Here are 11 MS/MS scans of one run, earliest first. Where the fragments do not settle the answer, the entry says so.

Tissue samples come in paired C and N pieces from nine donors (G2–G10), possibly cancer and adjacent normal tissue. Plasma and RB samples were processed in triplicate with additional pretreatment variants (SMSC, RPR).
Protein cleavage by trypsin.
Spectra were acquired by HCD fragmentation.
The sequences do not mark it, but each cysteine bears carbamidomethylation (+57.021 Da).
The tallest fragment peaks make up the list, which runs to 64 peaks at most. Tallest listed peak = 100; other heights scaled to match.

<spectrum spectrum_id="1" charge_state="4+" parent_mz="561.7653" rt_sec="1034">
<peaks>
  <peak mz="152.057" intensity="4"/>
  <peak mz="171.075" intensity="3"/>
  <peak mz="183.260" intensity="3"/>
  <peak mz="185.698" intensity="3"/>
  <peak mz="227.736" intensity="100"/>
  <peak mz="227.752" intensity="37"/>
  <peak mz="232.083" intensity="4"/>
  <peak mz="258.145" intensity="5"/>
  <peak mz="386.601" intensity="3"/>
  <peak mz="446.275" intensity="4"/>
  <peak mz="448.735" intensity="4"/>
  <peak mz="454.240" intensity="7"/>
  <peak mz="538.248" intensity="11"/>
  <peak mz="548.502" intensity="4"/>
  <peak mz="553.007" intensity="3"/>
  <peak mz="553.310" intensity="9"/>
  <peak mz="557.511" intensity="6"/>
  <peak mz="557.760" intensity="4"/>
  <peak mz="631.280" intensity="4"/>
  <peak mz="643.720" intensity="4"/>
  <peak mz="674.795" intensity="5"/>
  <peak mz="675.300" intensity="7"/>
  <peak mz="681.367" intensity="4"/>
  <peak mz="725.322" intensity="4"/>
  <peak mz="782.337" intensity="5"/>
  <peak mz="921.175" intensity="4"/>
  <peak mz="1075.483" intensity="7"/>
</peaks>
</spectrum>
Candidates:
1. RPEAVQNTSADPSEDQKDEK, 0.90
Precursor error: +0.8 ppm
Cleavages seen: 7 of 19
Residues the ladder does not order: R1-A4, A10-D11, P12-K20
Peak labels:
- 538.248: y9++
- 553.310: b5
- 1075.483: y9
- 454.240: b4
- 675.300: y12++ M+1
- 557.511: prec-NH3++++
- 782.337: y14++
- 258.145: y2-H2O
- 674.795: y12++
- 557.760: prec-NH3++++ M+1
- 631.280: y11++
- 448.735: b8++
- 681.367: b6
- 725.322: y13++

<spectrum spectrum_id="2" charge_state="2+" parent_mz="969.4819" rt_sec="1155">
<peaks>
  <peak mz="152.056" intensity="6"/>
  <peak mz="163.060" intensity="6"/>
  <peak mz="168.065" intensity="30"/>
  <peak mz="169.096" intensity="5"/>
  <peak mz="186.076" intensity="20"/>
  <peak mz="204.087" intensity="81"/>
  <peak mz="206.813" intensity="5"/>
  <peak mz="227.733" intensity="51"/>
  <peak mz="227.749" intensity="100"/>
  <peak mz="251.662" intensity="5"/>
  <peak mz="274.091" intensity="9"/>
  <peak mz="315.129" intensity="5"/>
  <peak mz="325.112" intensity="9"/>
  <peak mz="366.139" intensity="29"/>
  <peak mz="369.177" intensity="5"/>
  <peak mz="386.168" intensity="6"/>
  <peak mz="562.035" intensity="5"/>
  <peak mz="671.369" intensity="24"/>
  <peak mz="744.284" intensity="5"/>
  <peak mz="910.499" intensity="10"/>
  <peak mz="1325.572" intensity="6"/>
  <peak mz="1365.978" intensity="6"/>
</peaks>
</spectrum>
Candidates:
1. DAQAEKQEQPAAPGPATTK, 0.60
2. other, 0.40
Peak labels:
- 671.369: y7
- 910.499: y10
- 386.168: b4
- 315.129: b3

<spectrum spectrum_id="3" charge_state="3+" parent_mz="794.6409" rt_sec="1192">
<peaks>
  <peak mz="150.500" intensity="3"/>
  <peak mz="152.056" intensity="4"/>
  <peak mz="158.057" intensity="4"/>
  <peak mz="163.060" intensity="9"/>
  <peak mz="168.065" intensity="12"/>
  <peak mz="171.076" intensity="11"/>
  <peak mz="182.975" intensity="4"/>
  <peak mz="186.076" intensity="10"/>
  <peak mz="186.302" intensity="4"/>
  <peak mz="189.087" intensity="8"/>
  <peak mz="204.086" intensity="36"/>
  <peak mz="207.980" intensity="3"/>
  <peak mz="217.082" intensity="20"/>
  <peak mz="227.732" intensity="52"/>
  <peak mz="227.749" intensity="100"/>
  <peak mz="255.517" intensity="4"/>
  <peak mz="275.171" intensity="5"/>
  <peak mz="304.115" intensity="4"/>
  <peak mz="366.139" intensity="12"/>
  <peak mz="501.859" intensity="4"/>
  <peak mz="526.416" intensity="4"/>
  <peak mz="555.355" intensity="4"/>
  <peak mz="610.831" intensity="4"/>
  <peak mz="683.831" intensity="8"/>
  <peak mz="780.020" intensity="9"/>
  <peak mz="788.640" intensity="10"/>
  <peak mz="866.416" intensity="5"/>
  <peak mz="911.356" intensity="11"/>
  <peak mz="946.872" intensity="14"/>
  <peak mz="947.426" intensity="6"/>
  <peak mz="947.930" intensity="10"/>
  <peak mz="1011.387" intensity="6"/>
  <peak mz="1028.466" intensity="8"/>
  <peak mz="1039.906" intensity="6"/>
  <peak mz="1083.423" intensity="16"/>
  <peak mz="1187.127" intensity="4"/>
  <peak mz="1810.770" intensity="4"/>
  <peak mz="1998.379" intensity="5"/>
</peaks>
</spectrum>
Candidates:
1. TDSGEASNCEGHDLDTECEQK, 0.90
Precursor error: -0.5 ppm
Cleavages seen: 6 of 20
Residues the ladder does not order: T1-D2, S7-E19, Q20-K21
Peak labels:
- 217.082: b2
- 1083.423: y19++
- 946.872: y16++
- 911.356: y15++
- 788.640: prec-H2O+++
- 189.087: a2
- 1039.906: y18++
- 1011.387: y17++
- 275.171: y2
- 304.115: b3

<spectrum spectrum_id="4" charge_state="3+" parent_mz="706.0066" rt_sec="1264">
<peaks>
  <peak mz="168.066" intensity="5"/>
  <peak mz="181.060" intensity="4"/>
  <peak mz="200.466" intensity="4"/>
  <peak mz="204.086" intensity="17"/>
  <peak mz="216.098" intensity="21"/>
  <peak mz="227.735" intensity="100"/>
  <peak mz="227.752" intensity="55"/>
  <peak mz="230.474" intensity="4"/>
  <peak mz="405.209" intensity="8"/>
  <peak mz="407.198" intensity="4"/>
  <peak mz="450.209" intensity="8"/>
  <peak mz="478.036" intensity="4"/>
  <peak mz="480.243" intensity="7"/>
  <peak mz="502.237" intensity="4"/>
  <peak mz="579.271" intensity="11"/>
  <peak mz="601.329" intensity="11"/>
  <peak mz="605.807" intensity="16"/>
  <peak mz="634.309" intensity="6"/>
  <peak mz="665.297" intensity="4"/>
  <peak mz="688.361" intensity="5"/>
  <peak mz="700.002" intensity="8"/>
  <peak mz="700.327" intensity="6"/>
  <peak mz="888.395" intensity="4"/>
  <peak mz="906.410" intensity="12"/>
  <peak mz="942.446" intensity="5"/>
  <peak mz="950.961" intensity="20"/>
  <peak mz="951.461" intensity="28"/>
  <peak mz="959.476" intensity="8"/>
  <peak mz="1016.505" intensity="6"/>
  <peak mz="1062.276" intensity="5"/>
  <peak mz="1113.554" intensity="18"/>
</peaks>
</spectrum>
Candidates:
1. SQPNHTPSGPPGPSSSPVSNGK, 0.90
Precursor error: -0.1 ppm
Cleavages seen: 9 of 21
Residues the ladder does not order: S1-Q2, P3-T6, P7-G9, P13-S15, P17-V18, S19-K22
Peak labels:
- 951.461: y20++ M+1
- 216.098: b2
- 950.961: y20++
- 1113.554: y12
- 605.807: y13++
- 906.410: b9
- 579.271: b12++
- 601.329: y6
- 450.209: PNHT internal
- 405.209: y4
- 959.476: y10
- 700.002: prec-H2O+++
- 480.243: y10++
- 1016.505: y11
- 700.327: prec-NH3+++
- 634.309: y20+++
- 942.446: y10-NH3
- 688.361: y7
- 665.297: b6
- 502.237: b10++
- 888.395: b9-H2O

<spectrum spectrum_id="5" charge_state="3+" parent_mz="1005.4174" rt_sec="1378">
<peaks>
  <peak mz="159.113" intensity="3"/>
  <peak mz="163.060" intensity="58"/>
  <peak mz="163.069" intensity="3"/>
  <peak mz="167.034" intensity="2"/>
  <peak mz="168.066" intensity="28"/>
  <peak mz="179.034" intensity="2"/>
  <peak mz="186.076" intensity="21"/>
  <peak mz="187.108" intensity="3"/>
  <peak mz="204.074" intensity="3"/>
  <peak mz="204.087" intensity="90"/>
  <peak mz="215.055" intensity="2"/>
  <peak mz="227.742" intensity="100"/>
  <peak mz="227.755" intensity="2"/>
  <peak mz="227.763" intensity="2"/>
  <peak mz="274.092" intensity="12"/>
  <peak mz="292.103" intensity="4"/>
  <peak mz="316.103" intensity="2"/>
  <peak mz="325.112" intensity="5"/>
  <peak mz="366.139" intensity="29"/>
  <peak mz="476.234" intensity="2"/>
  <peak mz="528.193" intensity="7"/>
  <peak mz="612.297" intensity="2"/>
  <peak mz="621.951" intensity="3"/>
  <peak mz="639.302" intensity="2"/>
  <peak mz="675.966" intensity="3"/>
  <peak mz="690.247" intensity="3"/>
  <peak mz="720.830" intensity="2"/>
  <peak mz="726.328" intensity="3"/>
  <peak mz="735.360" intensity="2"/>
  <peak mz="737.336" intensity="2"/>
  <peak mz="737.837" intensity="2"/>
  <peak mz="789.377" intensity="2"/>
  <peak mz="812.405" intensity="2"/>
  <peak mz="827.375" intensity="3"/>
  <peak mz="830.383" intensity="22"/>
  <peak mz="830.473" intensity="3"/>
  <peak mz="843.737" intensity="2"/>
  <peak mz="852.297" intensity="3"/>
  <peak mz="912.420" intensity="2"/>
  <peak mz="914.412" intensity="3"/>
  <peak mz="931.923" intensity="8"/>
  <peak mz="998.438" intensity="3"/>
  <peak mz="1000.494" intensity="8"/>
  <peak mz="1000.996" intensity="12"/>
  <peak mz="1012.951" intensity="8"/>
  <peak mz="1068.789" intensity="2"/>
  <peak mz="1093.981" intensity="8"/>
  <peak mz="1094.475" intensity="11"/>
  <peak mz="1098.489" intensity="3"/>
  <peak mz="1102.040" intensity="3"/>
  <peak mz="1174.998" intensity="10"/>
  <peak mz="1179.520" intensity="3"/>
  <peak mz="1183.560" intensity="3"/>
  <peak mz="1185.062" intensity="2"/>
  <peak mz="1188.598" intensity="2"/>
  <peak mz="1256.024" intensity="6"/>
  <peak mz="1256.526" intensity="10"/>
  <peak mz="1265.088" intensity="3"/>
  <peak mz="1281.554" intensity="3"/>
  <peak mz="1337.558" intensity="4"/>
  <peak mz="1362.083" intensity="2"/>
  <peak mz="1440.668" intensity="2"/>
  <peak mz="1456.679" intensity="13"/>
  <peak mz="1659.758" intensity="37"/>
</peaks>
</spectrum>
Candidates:
1. HPEDSDVEM(+15.99)MENDSRKEMTAACYPR, 0.35
2. HPEDSDVEMM(+15.99)ENDSRKEMTAACYPR, 0.25
3. other, 0.40
The fragments leave the site open.
Peak labels under the best match:
- 1174.998: b20++
- 1098.489: y9
- 914.412: y15++
- 735.360: y12++
- 737.336: y6

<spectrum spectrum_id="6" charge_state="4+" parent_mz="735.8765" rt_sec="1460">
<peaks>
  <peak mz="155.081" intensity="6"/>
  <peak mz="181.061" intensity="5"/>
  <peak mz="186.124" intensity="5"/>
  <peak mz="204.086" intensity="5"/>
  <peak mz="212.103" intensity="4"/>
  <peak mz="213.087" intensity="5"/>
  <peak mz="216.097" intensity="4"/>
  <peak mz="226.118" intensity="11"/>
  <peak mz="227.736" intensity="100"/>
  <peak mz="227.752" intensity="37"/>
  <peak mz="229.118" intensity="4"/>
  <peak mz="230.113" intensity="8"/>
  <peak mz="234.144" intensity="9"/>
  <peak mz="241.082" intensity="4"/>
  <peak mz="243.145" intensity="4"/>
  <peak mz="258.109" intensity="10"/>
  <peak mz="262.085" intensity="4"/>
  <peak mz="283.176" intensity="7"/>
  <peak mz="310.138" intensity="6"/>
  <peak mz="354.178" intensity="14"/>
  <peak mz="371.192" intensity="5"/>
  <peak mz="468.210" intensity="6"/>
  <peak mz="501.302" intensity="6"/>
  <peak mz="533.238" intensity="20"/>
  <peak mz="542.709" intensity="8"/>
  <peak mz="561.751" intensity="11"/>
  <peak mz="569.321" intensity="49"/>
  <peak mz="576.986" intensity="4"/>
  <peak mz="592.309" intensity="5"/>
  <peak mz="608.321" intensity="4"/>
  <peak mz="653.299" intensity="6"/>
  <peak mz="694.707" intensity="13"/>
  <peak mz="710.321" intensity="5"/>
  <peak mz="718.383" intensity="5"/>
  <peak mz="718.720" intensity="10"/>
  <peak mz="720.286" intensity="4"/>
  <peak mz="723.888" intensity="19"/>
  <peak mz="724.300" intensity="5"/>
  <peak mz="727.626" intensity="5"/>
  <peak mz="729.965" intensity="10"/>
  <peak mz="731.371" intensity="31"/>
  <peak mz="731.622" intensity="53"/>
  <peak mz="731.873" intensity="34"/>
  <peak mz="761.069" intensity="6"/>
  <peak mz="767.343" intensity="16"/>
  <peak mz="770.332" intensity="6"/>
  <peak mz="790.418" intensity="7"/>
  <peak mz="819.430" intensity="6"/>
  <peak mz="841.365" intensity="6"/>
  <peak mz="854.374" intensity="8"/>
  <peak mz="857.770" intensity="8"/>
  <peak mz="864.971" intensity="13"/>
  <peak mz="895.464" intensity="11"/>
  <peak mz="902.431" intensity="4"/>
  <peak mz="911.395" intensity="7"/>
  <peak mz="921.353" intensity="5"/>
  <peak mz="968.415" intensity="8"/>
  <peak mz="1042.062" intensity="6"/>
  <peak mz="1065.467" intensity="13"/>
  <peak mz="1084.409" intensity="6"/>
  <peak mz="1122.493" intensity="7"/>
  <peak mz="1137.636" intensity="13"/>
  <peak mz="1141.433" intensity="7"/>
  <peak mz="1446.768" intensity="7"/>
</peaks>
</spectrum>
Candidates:
1. QELDSSQAPQQPGKPPDPGRPTQPGLSK, 0.90
Precursor error: +1.1 ppm
Cleavages seen: 10 of 27
Residues the ladder does not order: Q1-E2, D4-S6, P9-Q11, P12-K14, P15-D17, P18-Q23, P24-L26, S27-K28
Peak labels:
- 731.622: prec-NH3++++
- 569.321: y11++
- 731.873: prec-NH3++++ M+1
- 731.371: prec-H2O++++
- 723.888: y14++
- 354.178: PQQ internal
- 1137.636: y11
- 694.707: y20+++
- 864.971: y17++
- 258.109: b2
- 718.720: y21+++ M+1
- 234.144: y2
- 230.113: a2
- 1446.768: y14
- 283.176: PGK internal
- 501.302: y5
- 841.365: b8-H2O
- 770.332: b7-H2O
- 761.069: y22+++
- 468.210: b4-H2O
- 310.138: PPD internal
- 592.309: PGKPPD internal
- 718.383: y21+++
- 371.192: b3
- 902.431: b17++
- 241.082: b2-NH3
- 576.986: y17+++
Probably mixed in: NM(+15.99)GGPYGGGNYGPGGSGGSGGYGGR/3 at m/z 735.97, with b2 262.085, y7 653.299, y8 710.321, y9 767.343, y10 854.374, y11 911.395, b10 921.353, y12 968.415, y13 1065.467, b11 1084.409, y14 1122.493, b12 1141.433

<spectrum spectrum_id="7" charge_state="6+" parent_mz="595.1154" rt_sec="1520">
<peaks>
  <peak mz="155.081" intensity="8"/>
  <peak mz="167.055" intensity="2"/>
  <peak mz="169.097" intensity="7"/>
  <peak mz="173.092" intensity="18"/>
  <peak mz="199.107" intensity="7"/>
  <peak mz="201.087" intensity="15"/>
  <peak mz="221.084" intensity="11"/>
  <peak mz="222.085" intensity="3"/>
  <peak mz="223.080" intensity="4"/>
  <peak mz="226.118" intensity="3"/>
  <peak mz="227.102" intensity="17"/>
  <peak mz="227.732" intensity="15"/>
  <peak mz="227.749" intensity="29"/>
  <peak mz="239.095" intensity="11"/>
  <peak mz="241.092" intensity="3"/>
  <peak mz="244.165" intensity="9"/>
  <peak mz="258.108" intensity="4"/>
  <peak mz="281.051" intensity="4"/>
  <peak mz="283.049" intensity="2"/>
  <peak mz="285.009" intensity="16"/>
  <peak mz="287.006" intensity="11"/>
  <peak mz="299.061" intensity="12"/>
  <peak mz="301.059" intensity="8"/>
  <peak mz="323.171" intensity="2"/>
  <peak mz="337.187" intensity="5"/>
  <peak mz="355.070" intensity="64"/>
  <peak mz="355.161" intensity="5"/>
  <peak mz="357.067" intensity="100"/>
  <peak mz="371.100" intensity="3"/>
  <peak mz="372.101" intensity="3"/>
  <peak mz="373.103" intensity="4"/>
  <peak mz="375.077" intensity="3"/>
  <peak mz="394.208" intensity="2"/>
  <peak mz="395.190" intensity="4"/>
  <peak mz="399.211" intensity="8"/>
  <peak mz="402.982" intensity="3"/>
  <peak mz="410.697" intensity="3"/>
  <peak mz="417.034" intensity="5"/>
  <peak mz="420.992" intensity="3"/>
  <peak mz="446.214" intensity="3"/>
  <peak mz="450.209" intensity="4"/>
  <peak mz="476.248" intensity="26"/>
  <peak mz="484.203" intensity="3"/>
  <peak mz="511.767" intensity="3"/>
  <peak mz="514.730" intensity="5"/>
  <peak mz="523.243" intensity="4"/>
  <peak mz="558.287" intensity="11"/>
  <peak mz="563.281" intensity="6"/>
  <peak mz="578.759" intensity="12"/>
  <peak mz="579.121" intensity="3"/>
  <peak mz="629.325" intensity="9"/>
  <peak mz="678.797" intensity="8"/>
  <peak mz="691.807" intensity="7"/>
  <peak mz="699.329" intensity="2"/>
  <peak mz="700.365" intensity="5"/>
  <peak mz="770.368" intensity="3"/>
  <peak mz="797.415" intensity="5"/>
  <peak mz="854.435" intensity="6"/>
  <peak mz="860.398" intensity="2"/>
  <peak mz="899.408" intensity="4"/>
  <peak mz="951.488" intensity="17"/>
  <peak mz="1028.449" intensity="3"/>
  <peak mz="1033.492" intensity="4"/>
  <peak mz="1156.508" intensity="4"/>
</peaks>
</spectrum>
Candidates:
1. AEPEKSEGAAEEQPEPAPAPEQEAAAPGPAAGGEAPK, 0.90
Precursor error: -0.1 ppm
Cleavages seen: 11 of 36
Residues the ladder does not order: A1-E2, P3-A9, A10-Q13, P14-A25, G32-A35, P36-K37
Peak labels:
- 476.248: y11++
- 173.092: a2
- 951.488: y11
- 201.087: b2
- 558.287: y6
- 244.165: y2
- 629.325: y7
- 399.211: y9++
- 678.797: b13++
- 854.435: y10
- 563.281: PEPAPA internal
- 797.415: y9
- 337.187: PAPA internal
- 355.161: EQP internal
- 700.365: y8
- 258.108: EGA internal
- 899.408: b9
- 395.190: PEPA internal
- 450.209: b9++
- 511.767: y12++
- 484.203: EEQP internal
- 226.118: APG internal
- 323.171: APGP internal
- 394.208: PGPAA internal

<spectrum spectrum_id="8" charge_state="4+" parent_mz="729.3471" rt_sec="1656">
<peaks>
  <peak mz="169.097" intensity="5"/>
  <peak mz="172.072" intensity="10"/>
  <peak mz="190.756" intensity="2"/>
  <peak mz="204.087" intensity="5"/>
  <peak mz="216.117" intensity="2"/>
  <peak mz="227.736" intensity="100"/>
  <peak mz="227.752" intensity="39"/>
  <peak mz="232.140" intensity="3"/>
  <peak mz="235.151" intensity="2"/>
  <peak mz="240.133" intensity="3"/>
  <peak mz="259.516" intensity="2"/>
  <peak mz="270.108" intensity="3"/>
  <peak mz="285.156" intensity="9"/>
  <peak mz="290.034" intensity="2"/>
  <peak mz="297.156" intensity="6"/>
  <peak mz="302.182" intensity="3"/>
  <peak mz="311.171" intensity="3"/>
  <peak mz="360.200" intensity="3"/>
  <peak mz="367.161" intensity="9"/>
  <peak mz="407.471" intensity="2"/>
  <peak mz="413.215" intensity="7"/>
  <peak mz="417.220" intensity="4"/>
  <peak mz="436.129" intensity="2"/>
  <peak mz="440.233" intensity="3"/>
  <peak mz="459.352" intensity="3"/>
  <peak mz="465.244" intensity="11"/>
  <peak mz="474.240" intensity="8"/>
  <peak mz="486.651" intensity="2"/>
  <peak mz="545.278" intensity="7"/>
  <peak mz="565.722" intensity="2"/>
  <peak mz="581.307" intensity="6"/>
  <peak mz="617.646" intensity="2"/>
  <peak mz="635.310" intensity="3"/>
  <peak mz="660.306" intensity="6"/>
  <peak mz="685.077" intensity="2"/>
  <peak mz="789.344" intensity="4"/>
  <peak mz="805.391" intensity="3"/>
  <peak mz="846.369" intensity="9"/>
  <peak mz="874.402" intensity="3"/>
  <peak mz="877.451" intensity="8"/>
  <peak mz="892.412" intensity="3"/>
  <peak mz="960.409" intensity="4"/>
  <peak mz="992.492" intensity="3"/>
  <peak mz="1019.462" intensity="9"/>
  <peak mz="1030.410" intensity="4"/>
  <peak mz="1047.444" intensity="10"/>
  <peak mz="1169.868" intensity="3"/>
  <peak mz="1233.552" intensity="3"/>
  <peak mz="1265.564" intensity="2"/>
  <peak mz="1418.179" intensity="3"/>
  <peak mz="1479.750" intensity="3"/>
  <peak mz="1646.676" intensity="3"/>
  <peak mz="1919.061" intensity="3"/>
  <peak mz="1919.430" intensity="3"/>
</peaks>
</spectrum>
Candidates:
1. GNLQPAPAQPPGDPAAQASVSNGEDAGGGAGR, 0.99
Precursor error: -0.3 ppm
Cleavages seen: 16 of 31
Residues the ladder does not order: G1-N2, P5-A6, P7-Q9, P10-A18, S19-V20, G29-A30, G31-R32
Peak labels:
- 465.244: PAPAQ internal
- 1047.444: y12
- 172.072: b2
- 1019.462: y23++
- 285.156: b3
- 367.161: PPGD internal
- 846.369: y10
- 877.451: b9
- 474.240: y6
- 545.278: y7
- 413.215: b4
- 297.156: QPA internal
- 581.307: b6
- 660.306: y8
- 960.409: y11
- 1030.410: y12-NH3
- 417.220: y5
- 789.344: y9
- 1233.552: y14
- 270.108: PGD internal
- 232.140: y2
- 240.133: APA internal
- 360.200: y4

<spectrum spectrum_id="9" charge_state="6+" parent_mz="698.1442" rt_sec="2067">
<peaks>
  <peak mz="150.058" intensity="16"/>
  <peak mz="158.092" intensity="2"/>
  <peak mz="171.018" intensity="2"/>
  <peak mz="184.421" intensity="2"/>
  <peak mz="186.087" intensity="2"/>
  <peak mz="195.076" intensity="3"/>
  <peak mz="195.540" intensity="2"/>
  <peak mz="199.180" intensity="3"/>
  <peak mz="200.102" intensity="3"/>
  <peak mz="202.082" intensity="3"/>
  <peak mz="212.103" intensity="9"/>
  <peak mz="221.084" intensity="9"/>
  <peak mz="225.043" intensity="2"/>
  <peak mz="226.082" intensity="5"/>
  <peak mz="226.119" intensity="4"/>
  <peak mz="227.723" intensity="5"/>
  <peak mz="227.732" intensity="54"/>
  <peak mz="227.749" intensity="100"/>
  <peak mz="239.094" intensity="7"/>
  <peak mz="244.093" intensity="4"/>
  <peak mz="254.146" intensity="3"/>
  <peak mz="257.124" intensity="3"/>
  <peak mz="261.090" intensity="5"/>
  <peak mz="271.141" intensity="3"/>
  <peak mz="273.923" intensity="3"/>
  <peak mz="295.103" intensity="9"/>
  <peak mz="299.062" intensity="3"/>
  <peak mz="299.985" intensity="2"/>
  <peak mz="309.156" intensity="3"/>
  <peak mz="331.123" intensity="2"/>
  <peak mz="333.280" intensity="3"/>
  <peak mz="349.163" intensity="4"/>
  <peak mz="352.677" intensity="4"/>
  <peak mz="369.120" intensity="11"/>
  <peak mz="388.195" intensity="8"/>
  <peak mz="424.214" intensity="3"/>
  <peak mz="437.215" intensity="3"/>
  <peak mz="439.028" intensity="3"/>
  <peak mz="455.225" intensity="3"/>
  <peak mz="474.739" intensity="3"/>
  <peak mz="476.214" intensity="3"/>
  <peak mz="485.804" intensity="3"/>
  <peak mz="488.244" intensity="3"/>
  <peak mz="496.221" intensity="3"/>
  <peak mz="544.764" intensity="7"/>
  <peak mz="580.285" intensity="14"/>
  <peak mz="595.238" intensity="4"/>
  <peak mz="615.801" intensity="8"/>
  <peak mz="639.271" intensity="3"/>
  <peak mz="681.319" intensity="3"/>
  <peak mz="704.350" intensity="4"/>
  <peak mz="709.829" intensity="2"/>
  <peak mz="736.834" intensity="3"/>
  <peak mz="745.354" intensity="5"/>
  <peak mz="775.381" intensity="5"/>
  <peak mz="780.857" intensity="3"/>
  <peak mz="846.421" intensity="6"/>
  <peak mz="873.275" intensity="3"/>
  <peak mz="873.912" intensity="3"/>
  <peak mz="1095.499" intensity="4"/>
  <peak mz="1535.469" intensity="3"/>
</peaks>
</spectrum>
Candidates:
1. NPHVQQAAQNAAMGAAQGAMNQPQTQYSATPNYTYSNEM, 0.90
Precursor error: -0.1 ppm
Cleavages seen: 13 of 38
Residues the ladder does not order: N1-P2, V4-Q6, Q9-N10, A16-Q22, P23-E38
Peak labels:
- 150.058: y1
- 580.285: b11++
- 212.103: b2
- 615.801: b12++
- 388.195: b7++
- 544.764: b10++
- 846.421: b8
- 775.381: b7
- 261.090: y2-H2O
- 745.354: b15++
- 704.350: b6
- 349.163: b3
- 1095.499: b22++
- 352.677: b6++
- 257.124: NAA internal
- 200.102: GAA internal
- 736.834: b15-NH3++
- 455.225: QPQT internal
- 681.319: b13++
- 195.076: b2-NH3
- 476.214: TPNY internal
- 271.141: QAA internal
- 331.123: SNE internal
- 709.829: b14++

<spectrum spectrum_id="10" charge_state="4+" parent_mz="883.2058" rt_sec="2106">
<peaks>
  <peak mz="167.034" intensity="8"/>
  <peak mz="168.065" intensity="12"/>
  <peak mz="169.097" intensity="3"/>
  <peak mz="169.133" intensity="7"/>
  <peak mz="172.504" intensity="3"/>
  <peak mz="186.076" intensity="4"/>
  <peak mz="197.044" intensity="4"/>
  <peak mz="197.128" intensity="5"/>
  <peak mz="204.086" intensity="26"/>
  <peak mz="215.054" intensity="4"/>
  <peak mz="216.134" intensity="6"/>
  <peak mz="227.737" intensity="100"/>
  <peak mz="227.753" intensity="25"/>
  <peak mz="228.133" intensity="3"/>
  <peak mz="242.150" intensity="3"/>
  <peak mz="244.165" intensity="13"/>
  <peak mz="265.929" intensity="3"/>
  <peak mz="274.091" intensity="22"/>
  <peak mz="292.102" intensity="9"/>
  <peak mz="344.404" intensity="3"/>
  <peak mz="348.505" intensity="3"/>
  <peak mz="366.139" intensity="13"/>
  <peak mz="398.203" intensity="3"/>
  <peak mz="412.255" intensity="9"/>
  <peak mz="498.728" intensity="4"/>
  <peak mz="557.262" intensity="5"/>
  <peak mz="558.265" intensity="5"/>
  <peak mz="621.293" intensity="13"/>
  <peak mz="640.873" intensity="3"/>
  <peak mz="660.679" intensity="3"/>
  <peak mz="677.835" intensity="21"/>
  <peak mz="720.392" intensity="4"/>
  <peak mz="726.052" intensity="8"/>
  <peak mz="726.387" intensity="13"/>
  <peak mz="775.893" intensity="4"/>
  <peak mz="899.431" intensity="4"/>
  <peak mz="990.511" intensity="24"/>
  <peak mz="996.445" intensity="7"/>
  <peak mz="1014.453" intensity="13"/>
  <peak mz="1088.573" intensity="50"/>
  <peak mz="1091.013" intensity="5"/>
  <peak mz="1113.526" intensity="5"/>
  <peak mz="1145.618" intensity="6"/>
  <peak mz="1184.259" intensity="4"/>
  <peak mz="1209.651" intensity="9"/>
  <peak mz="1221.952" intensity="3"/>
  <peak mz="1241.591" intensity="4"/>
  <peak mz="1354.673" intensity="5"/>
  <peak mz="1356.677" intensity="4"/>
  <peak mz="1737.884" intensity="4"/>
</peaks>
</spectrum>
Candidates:
1. EASKPSPAMDVQLPVPSQEVPARPSVMTSTPAPK, 0.90
Precursor error: -0.4 ppm
Cleavages seen: 9 of 33
Residues the ladder does not order: E1-M9, P14-V15, P16-V20, P21-T30, P31-A32, P33-K34
Peak labels:
- 1088.573: y21++
- 990.511: y19++
- 677.835: b13++
- 244.165: y2
- 621.293: b12++
- 1014.453: b10
- 726.387: y21+++ M+1
- 412.255: y4
- 726.052: y21+++
- 996.445: b10-H2O
- 1354.673: b13
- 1113.526: b11
- 557.262: b11++
- 1241.591: b12
- 899.431: b9
- 775.893: b15++
- 720.392: y14++
- 498.728: b10-H2O++
- 398.203: b4-H2O
- 660.679: y19+++

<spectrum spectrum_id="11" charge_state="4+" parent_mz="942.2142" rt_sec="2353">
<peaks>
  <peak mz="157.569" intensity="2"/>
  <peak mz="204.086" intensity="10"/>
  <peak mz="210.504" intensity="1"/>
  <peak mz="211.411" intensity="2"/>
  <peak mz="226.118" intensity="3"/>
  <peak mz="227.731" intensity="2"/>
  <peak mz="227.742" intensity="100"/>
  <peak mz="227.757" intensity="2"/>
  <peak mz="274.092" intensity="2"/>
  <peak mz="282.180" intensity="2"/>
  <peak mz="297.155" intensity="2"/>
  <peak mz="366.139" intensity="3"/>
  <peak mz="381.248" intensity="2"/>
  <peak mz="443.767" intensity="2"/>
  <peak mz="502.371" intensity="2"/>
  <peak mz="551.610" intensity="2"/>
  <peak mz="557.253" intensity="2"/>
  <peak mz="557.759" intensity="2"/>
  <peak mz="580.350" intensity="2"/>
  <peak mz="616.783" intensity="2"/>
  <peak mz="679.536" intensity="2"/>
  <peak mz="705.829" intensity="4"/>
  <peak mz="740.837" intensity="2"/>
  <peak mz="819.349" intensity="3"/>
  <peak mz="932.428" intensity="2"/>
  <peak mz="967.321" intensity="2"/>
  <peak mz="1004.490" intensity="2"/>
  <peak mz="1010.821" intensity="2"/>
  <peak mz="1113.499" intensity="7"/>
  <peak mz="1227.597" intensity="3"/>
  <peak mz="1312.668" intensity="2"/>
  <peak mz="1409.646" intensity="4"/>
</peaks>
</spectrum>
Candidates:
1. ENSGSSSIGIPIAVPTPSPPTAGPAAPGAAPGSQYGTM(+15.99)TR, 0.60
2. other, 0.40
Peak labels:
- 1113.499: y10
- 1409.646: y14
- 1227.597: y26++
- 819.349: b9
- 1312.668: b14
- 557.759: y10++ M+1
- 932.428: b10
- 557.253: y10++
- 740.837: y15++